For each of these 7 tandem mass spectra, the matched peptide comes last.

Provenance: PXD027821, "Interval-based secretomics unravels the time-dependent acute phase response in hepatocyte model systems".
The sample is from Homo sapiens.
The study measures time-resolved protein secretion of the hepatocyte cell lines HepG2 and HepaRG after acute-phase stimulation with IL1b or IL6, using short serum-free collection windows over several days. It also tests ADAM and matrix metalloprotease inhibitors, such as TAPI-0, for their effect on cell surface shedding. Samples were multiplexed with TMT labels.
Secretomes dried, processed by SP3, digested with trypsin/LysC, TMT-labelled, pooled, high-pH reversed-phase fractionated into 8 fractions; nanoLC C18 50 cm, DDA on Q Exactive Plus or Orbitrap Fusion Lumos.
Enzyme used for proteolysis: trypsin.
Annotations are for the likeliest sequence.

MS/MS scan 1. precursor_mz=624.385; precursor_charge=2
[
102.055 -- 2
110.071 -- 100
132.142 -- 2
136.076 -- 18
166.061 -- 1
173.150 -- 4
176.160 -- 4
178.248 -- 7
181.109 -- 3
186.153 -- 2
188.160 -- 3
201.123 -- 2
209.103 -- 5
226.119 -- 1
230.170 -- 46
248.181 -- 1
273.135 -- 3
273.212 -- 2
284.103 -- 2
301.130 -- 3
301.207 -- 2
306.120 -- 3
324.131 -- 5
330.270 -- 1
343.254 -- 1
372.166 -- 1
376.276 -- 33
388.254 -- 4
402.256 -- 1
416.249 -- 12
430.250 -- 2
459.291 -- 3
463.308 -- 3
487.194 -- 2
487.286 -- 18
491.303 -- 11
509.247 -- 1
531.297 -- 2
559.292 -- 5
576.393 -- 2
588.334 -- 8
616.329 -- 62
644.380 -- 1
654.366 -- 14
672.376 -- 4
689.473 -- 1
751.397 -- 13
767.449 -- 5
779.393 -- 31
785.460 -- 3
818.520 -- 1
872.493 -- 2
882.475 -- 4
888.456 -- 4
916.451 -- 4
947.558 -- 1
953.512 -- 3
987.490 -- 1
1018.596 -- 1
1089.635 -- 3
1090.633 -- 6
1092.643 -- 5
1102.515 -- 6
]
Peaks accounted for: y1 at 376.276, y2 at 463.308, y3 at 576.393, y4 at 689.473, y5 at 818.520, y6 at 947.558, b1 at 301.207, b2 at 430.250, b3 at 559.292, b4 at 672.376, b5 at 785.460, b6 at 872.493, b4-H2O at 654.366, b5-H2O at 767.449, a1 at 273.212, a2 at 402.256, a3 at 531.297, a4 at 644.380, E immonium at 102.055, tag ion at 230.170
Rank 1: [+229.1629]-AEEILSK[+229.1629]
Probability correct: 85%
Other candidates: [+229.1629]-AEELLSK[+229.1629] (confidence 15%)
These differ only by I and L, which have the same mass.
Theoretical neutral mass: 1246.7538 Da | Intensity explained: 26% | Bond coverage: 6 of 6

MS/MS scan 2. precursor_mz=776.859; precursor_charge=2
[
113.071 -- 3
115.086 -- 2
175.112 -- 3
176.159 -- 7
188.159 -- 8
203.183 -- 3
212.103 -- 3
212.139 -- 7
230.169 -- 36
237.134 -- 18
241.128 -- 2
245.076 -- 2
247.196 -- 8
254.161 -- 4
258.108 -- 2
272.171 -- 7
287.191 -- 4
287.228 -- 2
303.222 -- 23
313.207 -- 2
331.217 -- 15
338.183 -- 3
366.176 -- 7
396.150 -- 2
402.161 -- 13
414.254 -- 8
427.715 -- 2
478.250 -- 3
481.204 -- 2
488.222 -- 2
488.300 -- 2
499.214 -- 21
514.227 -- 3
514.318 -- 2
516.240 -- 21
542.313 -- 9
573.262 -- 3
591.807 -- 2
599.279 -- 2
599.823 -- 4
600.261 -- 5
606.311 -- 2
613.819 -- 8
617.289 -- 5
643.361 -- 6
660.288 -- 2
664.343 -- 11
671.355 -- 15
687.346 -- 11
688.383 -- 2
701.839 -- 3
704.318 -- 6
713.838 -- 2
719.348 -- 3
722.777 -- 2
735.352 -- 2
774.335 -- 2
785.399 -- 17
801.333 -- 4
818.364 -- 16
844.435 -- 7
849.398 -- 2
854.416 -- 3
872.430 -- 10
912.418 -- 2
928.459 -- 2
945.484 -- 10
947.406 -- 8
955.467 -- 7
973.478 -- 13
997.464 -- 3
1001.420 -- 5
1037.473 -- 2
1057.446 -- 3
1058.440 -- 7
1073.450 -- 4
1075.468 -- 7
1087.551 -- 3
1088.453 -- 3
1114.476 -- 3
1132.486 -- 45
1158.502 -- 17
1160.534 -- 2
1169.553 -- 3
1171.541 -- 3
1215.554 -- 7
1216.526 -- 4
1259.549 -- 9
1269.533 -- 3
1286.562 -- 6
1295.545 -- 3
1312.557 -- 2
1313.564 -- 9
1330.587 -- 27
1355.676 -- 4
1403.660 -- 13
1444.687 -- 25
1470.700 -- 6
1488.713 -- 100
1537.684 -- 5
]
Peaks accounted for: y4 at 516.240, y5 at 617.289, y6 at 704.318, y7 at 818.364, y8 at 947.406, y9 at 1075.468, b1 at 331.217, b2 at 478.250, b3 at 606.311, b4 at 735.352, b5 at 849.398, b7 at 1037.473, y2-H2O at 245.076, y3-NH3 at 402.161, y4-NH3 at 499.214, y5-H2O at 599.279, y5-NH3 at 600.261, y7-NH3 at 801.333, y9-H2O at 1057.446, y9-NH3 at 1058.440, y10-CH4SO at 1158.502, b2-CH4SO at 414.254, b3-CH4SO at 542.313, b4-CH4SO at 671.355, b5-CH4SO at 785.399, b6-CH4SO at 872.430, b7-CH4SO at 973.478, b10-CH4SO at 1355.676, a1 at 303.222, tag ion at 230.169
Rank 1: [+229.1629]-TM[+15.9949]QENSTPRED
Probability correct: 99%
Theoretical neutral mass: 1551.7038 Da | Intensity explained: 38% | Bond coverage: 7 of 10

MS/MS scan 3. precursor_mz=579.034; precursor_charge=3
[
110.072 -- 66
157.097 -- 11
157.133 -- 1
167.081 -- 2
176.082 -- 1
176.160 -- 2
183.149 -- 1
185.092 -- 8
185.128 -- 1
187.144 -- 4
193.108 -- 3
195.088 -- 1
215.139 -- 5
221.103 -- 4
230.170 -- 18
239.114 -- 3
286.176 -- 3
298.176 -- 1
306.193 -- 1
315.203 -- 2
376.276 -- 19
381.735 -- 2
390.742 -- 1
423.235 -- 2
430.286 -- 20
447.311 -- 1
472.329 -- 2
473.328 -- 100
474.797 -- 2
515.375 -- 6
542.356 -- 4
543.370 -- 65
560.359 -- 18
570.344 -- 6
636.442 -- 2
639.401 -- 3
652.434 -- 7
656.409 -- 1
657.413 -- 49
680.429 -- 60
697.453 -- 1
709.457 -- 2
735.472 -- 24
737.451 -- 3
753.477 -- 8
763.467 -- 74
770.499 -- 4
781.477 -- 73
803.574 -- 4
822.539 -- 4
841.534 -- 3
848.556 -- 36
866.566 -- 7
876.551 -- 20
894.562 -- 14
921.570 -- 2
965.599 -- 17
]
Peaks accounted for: y1 at 376.276, y2 at 473.328, y3 at 560.359, y4 at 657.413, y5 at 770.499, y6 at 841.534, b2 at 430.286, b3 at 543.370, b4 at 680.429, b5 at 781.477, b6 at 894.562, b7 at 965.599, y4-H2O at 639.401, y5-NH3 at 753.477, b5-H2O at 763.467, b6-H2O at 876.551, a3 at 515.375, a4 at 652.434, a6 at 866.566, int PS-CO at 157.097, int LA-CO at 157.133, int PS-H2O at 167.081, int PS at 185.092, int LA at 185.128, int TL-CO at 187.144, int TL at 215.139, int HT-H2O at 221.103, int HT at 239.114, int TLA at 286.176, int LPS at 298.176, int HTLA at 423.235, H immonium at 110.072, tag ion at 230.170
Rank 1: [+229.1629]-SLLHTLALPSPK[+229.1629]
Probability correct: 99%
Theoretical neutral mass: 1734.0809 Da | Intensity explained: 87% | Bond coverage: 10 of 11

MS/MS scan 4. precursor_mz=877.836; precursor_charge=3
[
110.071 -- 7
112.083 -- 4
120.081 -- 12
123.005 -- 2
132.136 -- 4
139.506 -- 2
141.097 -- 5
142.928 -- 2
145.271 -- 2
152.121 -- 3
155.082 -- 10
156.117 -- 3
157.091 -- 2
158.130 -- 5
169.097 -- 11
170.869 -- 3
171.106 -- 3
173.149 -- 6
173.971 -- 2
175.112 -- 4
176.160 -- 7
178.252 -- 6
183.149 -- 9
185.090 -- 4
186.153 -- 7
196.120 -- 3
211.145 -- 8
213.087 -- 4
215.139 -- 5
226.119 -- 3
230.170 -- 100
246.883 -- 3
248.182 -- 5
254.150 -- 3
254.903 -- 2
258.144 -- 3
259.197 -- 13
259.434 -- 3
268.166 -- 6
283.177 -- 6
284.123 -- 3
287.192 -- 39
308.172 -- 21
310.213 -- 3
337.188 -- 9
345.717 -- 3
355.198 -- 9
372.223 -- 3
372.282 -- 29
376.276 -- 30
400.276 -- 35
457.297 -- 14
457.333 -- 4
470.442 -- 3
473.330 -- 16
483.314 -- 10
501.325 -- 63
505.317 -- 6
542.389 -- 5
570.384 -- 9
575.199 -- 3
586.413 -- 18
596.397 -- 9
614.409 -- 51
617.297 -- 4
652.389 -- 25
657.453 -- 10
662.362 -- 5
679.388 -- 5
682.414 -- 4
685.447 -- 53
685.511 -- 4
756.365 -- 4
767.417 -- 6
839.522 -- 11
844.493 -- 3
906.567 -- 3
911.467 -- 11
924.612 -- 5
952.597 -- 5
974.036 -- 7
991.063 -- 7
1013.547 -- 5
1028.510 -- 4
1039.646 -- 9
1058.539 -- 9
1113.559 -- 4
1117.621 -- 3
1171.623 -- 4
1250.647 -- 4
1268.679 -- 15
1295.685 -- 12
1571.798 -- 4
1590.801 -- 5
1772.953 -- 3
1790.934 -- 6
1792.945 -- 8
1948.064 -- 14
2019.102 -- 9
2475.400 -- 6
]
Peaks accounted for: y1 at 376.276, y2 at 505.317, y3 at 652.389, y4 at 767.417, y6 at 911.467, y7 at 1058.539, y8 at 1171.623, y9 at 1268.679, y16++ at 974.036, b1 at 287.192, b2 at 400.276, b3 at 501.325, b4 at 614.409, b5 at 685.447, b7 at 839.522, b8 at 952.597, b9 at 1039.646, b12++ at 682.414, b3-H2O at 483.314, b4-H2O at 596.397, a1 at 259.197, a2 at 372.282, a3 at 473.330, a4 at 586.413, a5 at 657.453, a8 at 924.612, int PG at 155.082, int AP at 169.097, int PL-CO at 183.149, int PL at 211.145, int LT at 215.139, int APG at 226.119, int GLS at 258.144, int PGL at 268.166, int PGLS at 355.198, int PLFGSD at 617.297, F immonium at 120.081, tag ion at 230.170
Rank 1: [+229.1629]-GLTLAPGLSPARPLFGSDFEK[+229.1629]
Probability correct: 99%
Theoretical neutral mass: 2630.4838 Da | Intensity explained: 68% | Bond coverage: 16 of 20

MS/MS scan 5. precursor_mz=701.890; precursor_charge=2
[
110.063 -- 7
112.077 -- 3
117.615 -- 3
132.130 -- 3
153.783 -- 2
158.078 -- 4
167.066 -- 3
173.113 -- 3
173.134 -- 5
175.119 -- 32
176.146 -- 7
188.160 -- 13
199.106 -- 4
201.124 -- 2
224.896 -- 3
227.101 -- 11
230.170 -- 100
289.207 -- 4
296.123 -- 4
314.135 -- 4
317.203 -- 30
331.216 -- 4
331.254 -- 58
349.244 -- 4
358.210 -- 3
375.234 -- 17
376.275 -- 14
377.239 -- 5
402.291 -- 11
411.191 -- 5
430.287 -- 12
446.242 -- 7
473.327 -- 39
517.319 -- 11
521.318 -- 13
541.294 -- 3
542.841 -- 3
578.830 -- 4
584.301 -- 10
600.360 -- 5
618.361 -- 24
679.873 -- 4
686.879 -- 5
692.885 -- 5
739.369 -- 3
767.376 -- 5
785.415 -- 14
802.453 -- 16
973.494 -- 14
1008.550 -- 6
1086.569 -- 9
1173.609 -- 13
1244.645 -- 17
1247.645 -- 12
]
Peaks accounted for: y1 at 175.119, y3 at 375.234, y7 at 785.415, y9 at 973.494, y10 at 1086.569, b1 at 317.203, b2 at 430.287, b3 at 517.319, b4 at 618.361, b6 at 802.453, y3-NH3 at 358.210, y5-NH3 at 584.301, b4-H2O at 600.360, a1 at 289.207, a2 at 402.291, prec-H2O++ at 692.885, int SPE-H2O at 296.123, int SPE at 314.135, tag ion at 230.170
Rank 1: [+229.1629]-SISTPSPESLR
Probability correct: 99%
Theoretical neutral mass: 1401.7666 Da | Intensity explained: 53% | Bond coverage: 7 of 10

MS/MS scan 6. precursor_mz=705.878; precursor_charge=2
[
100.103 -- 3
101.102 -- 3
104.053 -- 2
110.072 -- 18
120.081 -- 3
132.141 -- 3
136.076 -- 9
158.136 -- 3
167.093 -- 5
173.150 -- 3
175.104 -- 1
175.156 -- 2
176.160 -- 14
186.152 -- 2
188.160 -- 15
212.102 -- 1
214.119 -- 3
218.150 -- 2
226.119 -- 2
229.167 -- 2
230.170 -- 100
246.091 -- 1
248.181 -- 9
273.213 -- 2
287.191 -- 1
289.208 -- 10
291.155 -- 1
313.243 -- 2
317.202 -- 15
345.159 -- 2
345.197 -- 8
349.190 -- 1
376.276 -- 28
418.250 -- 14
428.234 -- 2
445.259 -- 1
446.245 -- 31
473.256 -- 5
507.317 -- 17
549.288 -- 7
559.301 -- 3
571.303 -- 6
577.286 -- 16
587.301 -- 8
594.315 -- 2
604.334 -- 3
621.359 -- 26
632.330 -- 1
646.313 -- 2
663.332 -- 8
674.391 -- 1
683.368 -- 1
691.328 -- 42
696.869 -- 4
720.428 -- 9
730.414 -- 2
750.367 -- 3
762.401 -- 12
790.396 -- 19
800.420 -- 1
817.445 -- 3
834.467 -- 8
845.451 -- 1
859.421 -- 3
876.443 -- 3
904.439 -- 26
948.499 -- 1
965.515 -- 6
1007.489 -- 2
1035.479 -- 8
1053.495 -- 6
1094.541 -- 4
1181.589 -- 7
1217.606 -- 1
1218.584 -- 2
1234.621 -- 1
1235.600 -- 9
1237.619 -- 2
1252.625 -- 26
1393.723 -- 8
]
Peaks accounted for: y1 at 376.276, y2 at 507.317, y3 at 621.359, y4 at 720.428, y5 at 834.467, y6 at 965.515, b1 at 317.202, b2 at 446.245, b3 at 577.286, b4 at 691.328, b5 at 790.396, b6 at 904.439, b7 at 1035.479, y3-NH3 at 604.334, y5-NH3 at 817.445, b2-H2O at 428.234, a1 at 289.208, a2 at 418.250, a3 at 549.288, a4 at 663.332, a5 at 762.401, a6 at 876.443, a7 at 1007.489, prec-H2O++ at 696.869, int NV at 214.119, int MN at 246.091, int MNV at 345.159, M immonium at 104.053, tag ion at 230.170
Rank 1: [+229.1629]-SEMNVNMK[+229.1629]
Probability correct: 99%
Theoretical neutral mass: 1409.7413 Da | Intensity explained: 66% | Bond coverage: 7 of 7

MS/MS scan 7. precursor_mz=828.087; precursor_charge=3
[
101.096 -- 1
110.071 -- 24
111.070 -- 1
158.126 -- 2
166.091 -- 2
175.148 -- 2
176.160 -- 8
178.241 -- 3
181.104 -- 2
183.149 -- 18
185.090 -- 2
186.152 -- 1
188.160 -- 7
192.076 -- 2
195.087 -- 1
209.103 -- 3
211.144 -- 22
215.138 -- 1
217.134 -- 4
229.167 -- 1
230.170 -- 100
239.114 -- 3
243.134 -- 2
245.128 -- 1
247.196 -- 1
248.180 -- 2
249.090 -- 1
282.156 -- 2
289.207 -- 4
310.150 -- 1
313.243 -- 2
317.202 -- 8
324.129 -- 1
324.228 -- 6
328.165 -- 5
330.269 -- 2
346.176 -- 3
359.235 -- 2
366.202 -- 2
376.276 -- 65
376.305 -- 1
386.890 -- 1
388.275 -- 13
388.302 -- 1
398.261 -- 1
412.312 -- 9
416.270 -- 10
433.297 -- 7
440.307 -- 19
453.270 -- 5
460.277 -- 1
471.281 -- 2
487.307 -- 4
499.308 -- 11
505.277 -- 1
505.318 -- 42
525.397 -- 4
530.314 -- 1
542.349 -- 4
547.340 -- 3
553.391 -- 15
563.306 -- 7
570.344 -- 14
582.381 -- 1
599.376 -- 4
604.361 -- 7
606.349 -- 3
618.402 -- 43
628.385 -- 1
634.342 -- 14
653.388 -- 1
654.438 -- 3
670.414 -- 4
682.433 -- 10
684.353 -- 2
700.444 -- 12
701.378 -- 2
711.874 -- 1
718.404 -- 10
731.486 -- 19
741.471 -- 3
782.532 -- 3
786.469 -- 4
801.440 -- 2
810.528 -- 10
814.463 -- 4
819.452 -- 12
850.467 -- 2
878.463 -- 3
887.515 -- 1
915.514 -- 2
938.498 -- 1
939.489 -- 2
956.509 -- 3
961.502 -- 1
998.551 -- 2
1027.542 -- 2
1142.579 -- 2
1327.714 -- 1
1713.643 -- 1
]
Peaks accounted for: y1 at 376.276, y2 at 433.297, y3 at 547.340, y4 at 604.361, y5 at 718.404, y6 at 819.452, y7 at 956.509, y8 at 1027.542, y9 at 1142.579, b1 at 317.202, b2 at 416.270, b3 at 563.306, b4 at 634.342, b6 at 878.463, y3-NH3 at 530.314, y5-NH3 at 701.378, y6-H2O at 801.440, y7-H2O at 938.498, y7-NH3 at 939.489, y8-H2O++ at 505.277, b2-H2O at 398.261, b3-CH4SO at 499.308, b4-CH4SO at 570.344, b6-CH4SO at 814.463, b7-CH4SO at 915.514, b7-H2O at 961.502, a1 at 289.207, a2 at 388.275, a4 at 606.349, a6 at 850.467, int AHT at 310.150, int DAH at 324.129, int PFT-H2O at 328.165, int PFT at 346.176, H immonium at 110.071, tag ion at 230.170
Rank 1: [+229.1629]-SVM[+15.9949]APFTM[+15.9949]TIDAHTNGNGK[+229.1629]
Probability correct: 99%
Theoretical neutral mass: 2481.2398 Da | Intensity explained: 51% | Bond coverage: 14 of 18